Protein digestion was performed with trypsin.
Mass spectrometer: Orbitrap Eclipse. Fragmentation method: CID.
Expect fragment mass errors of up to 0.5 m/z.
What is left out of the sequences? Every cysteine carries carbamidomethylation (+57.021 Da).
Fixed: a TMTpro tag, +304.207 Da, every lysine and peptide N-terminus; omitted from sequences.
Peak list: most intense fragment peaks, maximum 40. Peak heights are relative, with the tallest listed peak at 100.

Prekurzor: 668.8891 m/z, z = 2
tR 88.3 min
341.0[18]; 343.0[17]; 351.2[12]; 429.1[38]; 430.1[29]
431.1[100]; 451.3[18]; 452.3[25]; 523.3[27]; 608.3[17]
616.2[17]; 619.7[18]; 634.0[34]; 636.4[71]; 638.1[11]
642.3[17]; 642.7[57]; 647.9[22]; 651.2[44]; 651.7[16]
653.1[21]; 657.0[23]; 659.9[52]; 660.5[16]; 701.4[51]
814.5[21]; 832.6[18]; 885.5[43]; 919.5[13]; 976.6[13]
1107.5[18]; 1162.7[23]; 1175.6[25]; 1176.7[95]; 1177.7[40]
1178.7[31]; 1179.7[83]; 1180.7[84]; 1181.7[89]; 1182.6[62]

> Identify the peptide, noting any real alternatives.
1. FALPVSGWR: very high, 99%

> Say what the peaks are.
{"y6": 701.4, "y6++": 351.2, "y7": 814.5, "y8": 885.5, "b1": 452.3, "b2": 523.3, "b3": 636.4, "b5": 832.6, "b6": 919.5, "b7": 976.6, "b8": 1162.7, "a3": 608.3, "p-H2O++": 659.9}

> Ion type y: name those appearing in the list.
y6, y7 and y8.